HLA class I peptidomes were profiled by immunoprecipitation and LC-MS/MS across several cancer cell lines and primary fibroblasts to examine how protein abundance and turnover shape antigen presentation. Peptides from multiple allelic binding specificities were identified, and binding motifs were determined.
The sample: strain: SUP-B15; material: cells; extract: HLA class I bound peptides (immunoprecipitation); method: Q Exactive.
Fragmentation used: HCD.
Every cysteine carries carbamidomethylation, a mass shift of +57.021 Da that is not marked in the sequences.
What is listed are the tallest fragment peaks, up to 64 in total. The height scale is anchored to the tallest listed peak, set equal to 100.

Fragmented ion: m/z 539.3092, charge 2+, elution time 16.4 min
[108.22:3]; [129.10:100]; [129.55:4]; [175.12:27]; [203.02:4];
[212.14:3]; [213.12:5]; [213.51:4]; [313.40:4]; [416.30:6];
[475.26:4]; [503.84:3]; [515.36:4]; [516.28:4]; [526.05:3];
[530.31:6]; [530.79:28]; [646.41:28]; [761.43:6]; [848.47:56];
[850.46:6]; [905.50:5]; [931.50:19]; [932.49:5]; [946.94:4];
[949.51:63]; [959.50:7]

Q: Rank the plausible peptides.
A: KTSDMVLKR [almost certain, 99%]

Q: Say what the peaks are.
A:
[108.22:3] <?>; [129.10:100] <?>; [129.55:4] <?>; [175.12:27] <y(1)>; [203.02:4] <?>;
[212.14:3] <b(2)-H2O>; [213.12:5] <b(2)-NH3>; [213.51:4] <?>; [313.40:4] <?>; [416.30:6] <y(3)>;
[475.26:4] <y(8)++>; [503.84:3] <?>; [515.36:4] <y(4)>; [516.28:4] <?>; [526.05:3] <?>;
[530.31:6] <precursor-H2O++>; [530.79:28] <precursor-NH3++>; [646.41:28] <y(5)>; [761.43:6] <y(6)>; [848.47:56] <y(7)>;
[850.46:6] <?>; [905.50:5] <?>; [931.50:19] <y(8)-H2O>; [932.49:5] <y(8)-NH3>; [946.94:4] <?>;
[949.51:63] <y(8)>; [959.50:7] <?>

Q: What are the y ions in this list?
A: y1, y3, y4, y5, y6, y7 and y8.

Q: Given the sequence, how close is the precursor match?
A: Error +2.4 ppm vs. calculated m/z 539.3079.

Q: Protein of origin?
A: Kinetochore-associated protein NSL1 homolog (NSL1, Q96IY1), residues 250 to 258.

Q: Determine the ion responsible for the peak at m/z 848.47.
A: The annotation at m/z 848.47 is y(7), which stands for the last 7 residues (SDMVLKR), charge 1+.